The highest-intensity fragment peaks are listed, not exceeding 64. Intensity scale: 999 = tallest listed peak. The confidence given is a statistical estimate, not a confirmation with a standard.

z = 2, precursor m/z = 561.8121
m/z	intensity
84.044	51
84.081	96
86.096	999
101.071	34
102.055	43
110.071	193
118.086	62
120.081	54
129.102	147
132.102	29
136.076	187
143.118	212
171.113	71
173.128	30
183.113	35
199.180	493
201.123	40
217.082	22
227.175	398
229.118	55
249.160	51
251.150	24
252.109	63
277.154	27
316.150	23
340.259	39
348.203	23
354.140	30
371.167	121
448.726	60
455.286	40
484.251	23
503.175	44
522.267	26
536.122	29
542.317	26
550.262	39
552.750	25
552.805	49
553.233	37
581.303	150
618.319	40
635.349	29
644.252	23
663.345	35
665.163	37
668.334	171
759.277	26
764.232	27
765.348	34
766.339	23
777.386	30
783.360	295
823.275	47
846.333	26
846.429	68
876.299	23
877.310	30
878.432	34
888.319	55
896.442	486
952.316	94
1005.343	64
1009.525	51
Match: LLIDSPLHNT
How sure: 99%
Modifications: none
Error: +1.4 ppm
Bonds covered: 7 of 9
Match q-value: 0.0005
Protein: E1A-binding protein p400 (EP400, Q96L91)
Precursor neutral mass: 1121.610 Da
Order not shown by the fragments: H8-T10
Fragment annotation:
- 86.096: imm L/I
- 102.055: y(1)-H2O
- 110.071: imm H
- 199.180: a(2)
- 201.123: int ID-CO
- 217.082: y(2)-NH3
- 227.175: b(2)
- 229.118: int ID
- 251.150: int LH
- 252.109: int HN
- 316.150: int IDS
- 340.259: b(3)
- 348.203: int PLH
- 354.140: y(3)-NH3
- 371.167: y(3)
- 448.726: y(8)++
- 455.286: b(4)
- 484.251: y(4)
- 542.317: b(5)
- 552.805: precursor-H2O++
- 581.303: y(5)
- 668.334: y(6)
- 765.348: y(7)-H2O
- 766.339: y(7)-NH3
- 783.360: y(7)
- 878.432: y(8)-H2O
- 896.442: y(8)
- 1009.525: y(9)

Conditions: organism=Homo sapiens. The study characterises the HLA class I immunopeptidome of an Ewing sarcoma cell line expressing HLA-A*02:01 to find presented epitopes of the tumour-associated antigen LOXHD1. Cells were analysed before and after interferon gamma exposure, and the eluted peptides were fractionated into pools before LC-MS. Conditions of this sample: run type: fraction series; strain: SK-N-MC expressing HLA-A*02:01; material: cells; health: Ewing sarcoma; treatment: interferon gamma; dose: 100 IU/mL; time: 24 h; extract: HLA class I peptides (bb7.2 immunoprecipitation); fraction: 10. Prep note: protease digestion skipped. Acquisition details: instrument Orbitrap Fusion, fragmentation HCD.